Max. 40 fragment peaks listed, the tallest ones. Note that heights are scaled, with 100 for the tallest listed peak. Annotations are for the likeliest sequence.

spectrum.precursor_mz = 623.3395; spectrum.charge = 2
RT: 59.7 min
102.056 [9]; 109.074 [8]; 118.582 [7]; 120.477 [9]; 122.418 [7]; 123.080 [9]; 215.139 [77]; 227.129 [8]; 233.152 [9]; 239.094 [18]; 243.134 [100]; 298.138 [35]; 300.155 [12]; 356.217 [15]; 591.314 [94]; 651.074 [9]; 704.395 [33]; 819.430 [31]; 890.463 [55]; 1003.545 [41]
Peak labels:
591.31	y5
704.40	y6
819.43	y7
890.46	y8
1003.55	y9
243.13	b2
356.22	b3
215.14	a2
298.14	internal PEA
300.16	internal LAD
102.06	imm(E)
Leading candidate: LELADIPEAFK
Estimated probability: 99%
Modified residues: none
Elemental formula: C58H92N12O18
Cleavages seen: 5 of 10
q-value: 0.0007
Precursor neutral mass: 1244.664 Da
Residues the ladder does not order: L1-E2, P7-K11

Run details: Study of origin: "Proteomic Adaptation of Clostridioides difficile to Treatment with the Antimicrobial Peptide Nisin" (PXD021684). Species of origin: Clostridioides difficile 630. Experimental condition: strain: 630Δerm; genotype: wild type; material: cells; medium: brain heart infusion; treatment: none (control, before nisin); time: 0 min; extract: membrane fraction; method: Q Exactive, top10 DDA. Enzymatic digestion was performed using trypsin. Which fragmentation method? HCD.